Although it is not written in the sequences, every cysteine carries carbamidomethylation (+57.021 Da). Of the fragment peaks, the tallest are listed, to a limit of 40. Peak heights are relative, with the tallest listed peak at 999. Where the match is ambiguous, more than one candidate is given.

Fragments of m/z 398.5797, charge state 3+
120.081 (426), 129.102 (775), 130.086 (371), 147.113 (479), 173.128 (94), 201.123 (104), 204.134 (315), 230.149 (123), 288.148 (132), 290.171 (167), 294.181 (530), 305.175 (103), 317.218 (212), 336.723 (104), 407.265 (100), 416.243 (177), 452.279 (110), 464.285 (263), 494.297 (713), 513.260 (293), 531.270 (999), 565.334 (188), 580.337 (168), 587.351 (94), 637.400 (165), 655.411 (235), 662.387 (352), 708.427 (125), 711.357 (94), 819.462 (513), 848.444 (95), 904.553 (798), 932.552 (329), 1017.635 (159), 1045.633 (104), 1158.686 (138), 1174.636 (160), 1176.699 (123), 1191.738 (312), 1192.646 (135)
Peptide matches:
- KTKQTISLFK - 99%
Chemical formula: C55H96N14O15
Theoretical neutral mass: 1192.7180 Da
Share of listed intensity explained: 42%
From protein: E3 ubiquitin-protein ligase CBL (CBL, P22681)
Observed mass: 1192.717 Da
Peak annotations:
129.102,y1-H2O
494.297,y4
294.181,y2
819.462,y7-NH3
147.113,y1
120.081,immonium F
130.086,y1-NH3
204.134,y3²⁺
708.427,y6
230.149,b2
407.265,y3
587.351,b5
Further peaks fit a co-eluting peptide: RMKDPTFLGK, 3+, precursor 398.22. Ions: b2 288.148, y3 317.218, b3 416.243, y4 464.285, b4 531.270, y5 565.334, y6 662.387

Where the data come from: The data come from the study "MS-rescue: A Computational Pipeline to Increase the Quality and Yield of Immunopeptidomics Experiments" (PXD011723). The sample was prepared from Homo sapiens. Was there a digestion step? No, the peptides were measured without protease treatment. The peptides were measured on Orbitrap Fusion Lumos.